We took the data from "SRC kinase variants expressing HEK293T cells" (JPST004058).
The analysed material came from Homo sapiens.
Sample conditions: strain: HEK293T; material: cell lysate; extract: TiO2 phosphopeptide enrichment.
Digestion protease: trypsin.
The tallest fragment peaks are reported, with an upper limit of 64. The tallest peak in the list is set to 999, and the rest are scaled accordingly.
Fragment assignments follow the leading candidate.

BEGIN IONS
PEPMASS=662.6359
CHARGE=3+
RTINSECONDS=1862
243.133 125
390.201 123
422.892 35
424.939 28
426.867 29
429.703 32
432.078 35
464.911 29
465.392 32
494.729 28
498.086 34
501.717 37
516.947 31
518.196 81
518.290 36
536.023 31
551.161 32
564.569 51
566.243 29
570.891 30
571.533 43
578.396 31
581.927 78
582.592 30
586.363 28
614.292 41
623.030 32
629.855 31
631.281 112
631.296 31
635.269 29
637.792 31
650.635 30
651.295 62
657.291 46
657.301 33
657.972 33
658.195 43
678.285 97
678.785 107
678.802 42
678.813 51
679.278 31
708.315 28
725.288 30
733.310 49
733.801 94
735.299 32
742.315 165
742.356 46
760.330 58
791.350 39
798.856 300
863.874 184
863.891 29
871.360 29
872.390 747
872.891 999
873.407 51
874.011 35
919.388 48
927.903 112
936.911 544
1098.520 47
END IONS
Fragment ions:
* 518.196 = y3
* 631.281 = y4
* 760.330 = y5
* 501.717 = y7++
* 566.243 = y8++
* 678.285 = y10++
* 742.315 = y11++
* 798.856 = y12++
* 872.390 = y13++
* 581.927 = y13+++
* 936.911 = y14++
* 243.133 = b2
* 390.201 = b3
* 1098.520 = b9
* 871.360 = y6-NH3
* 733.310 = y11-H2O++
* 733.801 = y11-NH3++
* 863.874 = y13-NH3++
* 927.903 = y14-H2O++
* 678.785 = y10++ M+1
* 872.891 = y13++ M+1
Proposed sequence: IEFLQSHENQEIY[Phospho]QK
Probability: 0.99
PTMs: phosphorylation on Y13
Precursor mass error: -3.7 ppm
Share of listed intensity explained: 73%
Backbone bonds with an ion: 11 of 14
Measured neutral mass: 1984.886 Da
Residues whose order the peaks leave open: S6-H7, Y13-K15